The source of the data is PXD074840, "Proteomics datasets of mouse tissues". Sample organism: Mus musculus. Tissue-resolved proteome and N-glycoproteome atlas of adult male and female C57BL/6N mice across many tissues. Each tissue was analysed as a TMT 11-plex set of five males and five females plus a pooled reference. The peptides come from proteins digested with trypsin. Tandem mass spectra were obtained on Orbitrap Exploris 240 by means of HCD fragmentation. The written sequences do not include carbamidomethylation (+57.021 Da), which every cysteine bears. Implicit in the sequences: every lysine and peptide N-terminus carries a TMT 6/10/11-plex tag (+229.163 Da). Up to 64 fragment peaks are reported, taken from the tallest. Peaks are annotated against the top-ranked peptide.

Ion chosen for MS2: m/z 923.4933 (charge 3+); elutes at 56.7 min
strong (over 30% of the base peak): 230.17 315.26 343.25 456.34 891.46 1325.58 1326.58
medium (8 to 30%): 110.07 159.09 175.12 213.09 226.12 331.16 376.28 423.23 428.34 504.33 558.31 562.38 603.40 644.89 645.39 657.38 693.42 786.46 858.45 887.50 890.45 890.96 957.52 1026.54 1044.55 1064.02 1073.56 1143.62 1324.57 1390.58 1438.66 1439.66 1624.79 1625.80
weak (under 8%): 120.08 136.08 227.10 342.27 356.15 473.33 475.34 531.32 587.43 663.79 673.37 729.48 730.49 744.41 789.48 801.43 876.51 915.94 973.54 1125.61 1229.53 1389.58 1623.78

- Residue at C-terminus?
  K (lysine).

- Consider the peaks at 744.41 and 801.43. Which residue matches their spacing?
  The step is 57.02; glycine (G) has residue mass 57.02 and matches it.

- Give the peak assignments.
  376.28 is y1 +K, 475.34 is y2 +V, 562.38 is y3 +S, 693.42 is y4 +M, 887.50 is y6 +GH, 1073.56 is y8 +GE, 558.31 is b4, 657.38 is b5 +V, 744.41 is b6 +S, 801.43 is b7 +G, 858.45 is b8 +G, 957.52 is b9 +V, 1044.55 is b10 +S, 1143.62 is b11 +V, 1026.54 is b10-H2O, 1125.61 is b11-H2O, 110.07 is imm. H, 230.17 is intact tag

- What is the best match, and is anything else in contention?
  GGVDVSGGVSVPDINLGEGHMSVK - 0.99

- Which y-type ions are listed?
  y1, y2, y3, y4, y6 and y8.

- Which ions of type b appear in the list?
  b4, b5, b6, b7, b8, b9, b10 and b11.

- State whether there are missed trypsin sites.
  No.

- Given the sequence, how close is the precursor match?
  Calculated m/z 923.4933 implies an error of 0.0 ppm.